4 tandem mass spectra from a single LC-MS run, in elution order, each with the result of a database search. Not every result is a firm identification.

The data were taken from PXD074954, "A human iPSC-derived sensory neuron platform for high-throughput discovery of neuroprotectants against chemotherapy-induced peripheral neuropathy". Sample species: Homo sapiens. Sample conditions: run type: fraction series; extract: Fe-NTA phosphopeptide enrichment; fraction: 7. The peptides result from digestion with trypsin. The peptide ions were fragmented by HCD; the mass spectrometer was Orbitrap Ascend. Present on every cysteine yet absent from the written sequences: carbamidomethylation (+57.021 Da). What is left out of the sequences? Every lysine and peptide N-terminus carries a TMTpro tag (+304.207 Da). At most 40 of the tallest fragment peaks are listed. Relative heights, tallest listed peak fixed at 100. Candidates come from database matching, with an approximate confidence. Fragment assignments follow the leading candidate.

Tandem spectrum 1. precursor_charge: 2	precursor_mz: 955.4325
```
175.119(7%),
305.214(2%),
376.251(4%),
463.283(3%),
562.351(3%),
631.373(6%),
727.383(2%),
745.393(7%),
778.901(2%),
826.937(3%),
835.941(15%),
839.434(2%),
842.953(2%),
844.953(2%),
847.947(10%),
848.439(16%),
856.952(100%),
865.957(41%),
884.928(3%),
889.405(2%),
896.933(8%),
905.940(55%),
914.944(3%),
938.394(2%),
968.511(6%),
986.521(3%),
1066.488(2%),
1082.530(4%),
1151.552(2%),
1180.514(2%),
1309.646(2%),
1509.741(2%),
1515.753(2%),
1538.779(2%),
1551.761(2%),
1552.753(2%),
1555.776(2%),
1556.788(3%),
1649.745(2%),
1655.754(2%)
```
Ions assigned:
905.940: precursor-H3PO4++
745.393: y6
175.119: y1
631.373: b4-H3PO4
376.251: b1
1082.530: y10-H3PO4
562.351: b3
463.283: b2
1180.514: y10
727.383: y6-H2O
1066.488: b8-H3PO4
305.214: tag ion
Top candidate: ASVS[+79.9663]GPNS[+79.9663]PSETRR via the M+1 peak
Probability correct: 0.60
Also possible: ASVS[+79.9663]GPNSPS[+79.9663]ETRR via the M+1 peak (confidence 0.15); ASVS[+79.9663]GPNSPSET[+79.9663]RR via the M+1 peak (confidence 0.10)
Same sequence; the site is what is uncertain.

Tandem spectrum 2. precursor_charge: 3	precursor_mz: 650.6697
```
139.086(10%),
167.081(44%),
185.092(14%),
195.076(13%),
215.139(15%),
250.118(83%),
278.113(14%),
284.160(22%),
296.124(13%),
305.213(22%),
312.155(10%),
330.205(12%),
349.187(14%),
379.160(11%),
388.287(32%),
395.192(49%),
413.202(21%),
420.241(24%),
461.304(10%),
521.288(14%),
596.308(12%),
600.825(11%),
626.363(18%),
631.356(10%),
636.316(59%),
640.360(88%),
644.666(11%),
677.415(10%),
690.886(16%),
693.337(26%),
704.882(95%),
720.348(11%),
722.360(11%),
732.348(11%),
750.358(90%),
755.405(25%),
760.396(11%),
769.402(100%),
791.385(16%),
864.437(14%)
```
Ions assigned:
769.402: b9++
704.882: b8++
750.358: b5
640.360: b7++
636.316: b3
395.192: y4-H2O
167.081: internal S[-18.0106]P
693.337: b4
420.241: b1
305.213: tag ion
284.160: y3
413.202: y4
215.139: y2
278.113: internal ES[-18.0106]P-H2O
521.288: b2
296.124: internal ES[-18.0106]P
722.360: a5
644.666: precursor-H2O+++
600.825: y8++
760.396: b9-H2O++
732.348: b5-H2O
139.086: internal S[-18.0106]P-CO
631.356: b7-H2O++
Top candidate: DTDGGPKEEES[-18.0106]PV
Probability correct: 0.85
Also possible: none

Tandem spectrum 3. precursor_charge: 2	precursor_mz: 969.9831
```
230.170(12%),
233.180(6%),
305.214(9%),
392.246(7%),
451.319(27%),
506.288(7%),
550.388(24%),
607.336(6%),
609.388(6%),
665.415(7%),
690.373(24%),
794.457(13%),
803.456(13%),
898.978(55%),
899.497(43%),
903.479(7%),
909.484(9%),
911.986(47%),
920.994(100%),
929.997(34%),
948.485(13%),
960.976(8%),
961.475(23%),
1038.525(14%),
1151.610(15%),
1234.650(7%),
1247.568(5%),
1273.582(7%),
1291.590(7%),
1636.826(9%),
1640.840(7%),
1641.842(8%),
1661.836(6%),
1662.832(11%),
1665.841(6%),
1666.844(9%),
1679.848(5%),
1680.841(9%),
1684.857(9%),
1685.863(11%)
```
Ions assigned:
920.994: precursor-H3PO4++
451.319: y1
550.388: y2
690.373: b4-H3PO4
961.475: precursor-NH3++
1151.610: y7
1038.525: y6
803.456: b5-H3PO4
794.457: y4
305.214: tag ion
909.484: y5
960.976: precursor-H2O++
665.415: y3
1234.650: y8-H3PO4
1291.590: b9-H3PO4
392.246: b1
506.288: b2
607.336: b3
Top candidate: SNTT[+79.9663]IEDEDVK
Probability correct: 0.99
Also possible: none

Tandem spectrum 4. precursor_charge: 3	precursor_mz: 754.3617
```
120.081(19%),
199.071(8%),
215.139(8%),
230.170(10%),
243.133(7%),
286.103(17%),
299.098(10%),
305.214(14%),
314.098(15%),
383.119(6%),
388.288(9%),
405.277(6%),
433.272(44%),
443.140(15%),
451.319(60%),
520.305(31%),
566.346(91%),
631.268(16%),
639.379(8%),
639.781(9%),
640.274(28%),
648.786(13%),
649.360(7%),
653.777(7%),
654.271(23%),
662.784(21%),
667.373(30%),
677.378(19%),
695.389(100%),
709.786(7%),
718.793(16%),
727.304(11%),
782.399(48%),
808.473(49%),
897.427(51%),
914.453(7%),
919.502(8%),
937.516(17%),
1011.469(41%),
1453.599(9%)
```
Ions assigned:
695.389: y3
566.346: y2
451.319: y1
897.427: b5
808.473: y4
782.399: b4
433.272: b1
1011.469: b6
520.305: b2
667.373: b3
120.081: immonium F
677.378: y3-H2O
937.516: y5
314.098: internal DS[-18.0106]E
443.140: internal DS[-18.0106]EE
305.214: tag ion
299.098: internal NDS[-18.0106]
1453.599: b10
919.502: y5-H2O
199.071: internal S[-18.0106]E
639.379: a3
215.139: internal EL-CO
243.133: internal EL
649.360: b3-H2O
405.277: a1
Top candidate: QSFDDNDS[-18.0106]EELEDK
Probability correct: 0.80
Also possible: QSFDDNDSE[-18.0106]ELEDK (confidence 0.05)
Same sequence; the site is what is uncertain.